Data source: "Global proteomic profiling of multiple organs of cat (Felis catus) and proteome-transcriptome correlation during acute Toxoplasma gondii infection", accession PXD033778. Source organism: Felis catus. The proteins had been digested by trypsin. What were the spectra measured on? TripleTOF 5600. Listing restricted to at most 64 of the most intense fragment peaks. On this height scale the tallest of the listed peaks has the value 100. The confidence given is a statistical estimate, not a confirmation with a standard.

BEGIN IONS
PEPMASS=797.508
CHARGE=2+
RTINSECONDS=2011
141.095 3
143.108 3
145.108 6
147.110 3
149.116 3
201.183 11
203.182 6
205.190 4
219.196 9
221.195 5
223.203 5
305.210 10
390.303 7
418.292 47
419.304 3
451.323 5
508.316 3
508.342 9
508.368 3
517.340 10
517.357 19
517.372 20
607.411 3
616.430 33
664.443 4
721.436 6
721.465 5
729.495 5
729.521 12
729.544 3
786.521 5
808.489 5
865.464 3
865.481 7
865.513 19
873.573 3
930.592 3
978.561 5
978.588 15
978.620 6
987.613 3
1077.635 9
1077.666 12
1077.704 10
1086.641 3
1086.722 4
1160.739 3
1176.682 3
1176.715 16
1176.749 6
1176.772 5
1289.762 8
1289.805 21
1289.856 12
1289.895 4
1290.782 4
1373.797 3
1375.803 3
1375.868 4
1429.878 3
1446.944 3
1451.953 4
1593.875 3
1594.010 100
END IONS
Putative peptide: [+304.2054]-LVVLGSGGVGK[+304.2054]
Confidence in the match: near certain
Runners-up: nothing close
Mods: an iTRAQ 8-plex tag on the N-terminus and an iTRAQ 8-plex tag on K11
Backbone bonds with an ion: 10 of 10
Observed mass: 1593.001 Da
Peak labels:
- a_1, 390.303
- b_1, 418.292
- y_1, 451.323
- y_2, 508.342
- b_2, 517.372
- y_3, 607.411
- b_3, 616.430
- y_4, 664.443
- y_5, 721.465
- b_4, 729.521
- y_6, 808.489
- y_7, 865.513
- b_6, 873.573
- b_7, 930.592
- y_8, 978.588
- b_8, 987.613
- y_9, 1077.666
- y_10, 1176.715